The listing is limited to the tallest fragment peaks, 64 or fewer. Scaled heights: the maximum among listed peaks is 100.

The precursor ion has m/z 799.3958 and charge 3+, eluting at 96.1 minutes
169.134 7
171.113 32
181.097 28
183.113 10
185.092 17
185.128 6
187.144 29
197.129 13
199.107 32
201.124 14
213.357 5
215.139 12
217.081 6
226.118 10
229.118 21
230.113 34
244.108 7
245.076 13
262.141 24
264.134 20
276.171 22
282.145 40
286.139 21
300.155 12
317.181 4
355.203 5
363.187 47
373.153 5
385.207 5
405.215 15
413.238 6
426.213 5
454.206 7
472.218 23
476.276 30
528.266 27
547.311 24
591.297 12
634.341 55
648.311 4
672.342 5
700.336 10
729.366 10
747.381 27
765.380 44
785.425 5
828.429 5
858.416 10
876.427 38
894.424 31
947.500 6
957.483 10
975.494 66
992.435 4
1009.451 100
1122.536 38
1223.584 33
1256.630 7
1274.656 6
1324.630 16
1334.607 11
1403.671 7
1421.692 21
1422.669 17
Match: FKEWGVEVPTTLDEMSALTDK
Estimated probability: 99%
Alternative assignments: -
Modified residues: none; Calculated mass: 2395.1617 Da; Explained intensity: 86%; Bonds covered: 18 of 20; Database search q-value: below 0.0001; Order not fixed by the main ion series: F1-K2, D20-K21
Interpreted peaks: [(169.134, "int(VP-CO)"), (171.113, "int(PT-CO)"), (181.097, "int(PT-H2O)"), (185.128, "int(AL)"), (187.144, "int(TL-CO)"), (197.129, "int(VP)"), (199.107, "int(PT)"), (201.124, "int(VE-CO)"), (215.139, "int(TL)"), (217.081, "int(TD)"), (229.118, "int(VE)"), (244.108, "int(WG)"), (245.076, "int(DE)"), (262.141, "y2"), (276.171, "b2"), (282.145, "int(PTT-H2O)"), (286.139, "int(GVE)"), (300.155, "int(PTT)"), (363.187, "y3"), (373.153, "int(EWG)"), (385.207, "int(GVEV)"), (405.215, "b3"), (413.238, "int(PTTL)"), (472.218, "int(EWGV)"), (476.276, "y4"), (528.266, "b9-NH3²⁺"), (547.311, "y5"), (591.297, "b4"), (634.341, "y6"), (648.311, "b5"), (729.366, "b6-H2O"), (747.381, "b6"), (765.380, "y7"), (858.416, "b7-H2O"), (876.427, "b7"), (894.424, "y8"), (947.500, "a8"), (957.483, "b8-H2O"), (975.494, "b8"), (992.435, "y9-NH3"), (1009.451, "y9"), (1122.536, "y10"), (1223.584, "y11"), (1256.630, "b11-H2O"), (1274.656, "b11"), (1324.630, "y12"), (1403.671, "y13-H2O"), (1421.692, "y13")]

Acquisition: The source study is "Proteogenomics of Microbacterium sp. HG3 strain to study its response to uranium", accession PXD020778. Taxonomy: Microbacterium sp. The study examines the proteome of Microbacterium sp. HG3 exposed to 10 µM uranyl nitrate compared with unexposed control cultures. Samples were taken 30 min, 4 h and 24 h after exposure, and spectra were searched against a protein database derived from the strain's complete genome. Recorded for this sample: strain: HG3. The digestion used trypsin. Instrument | Q Exactive HF.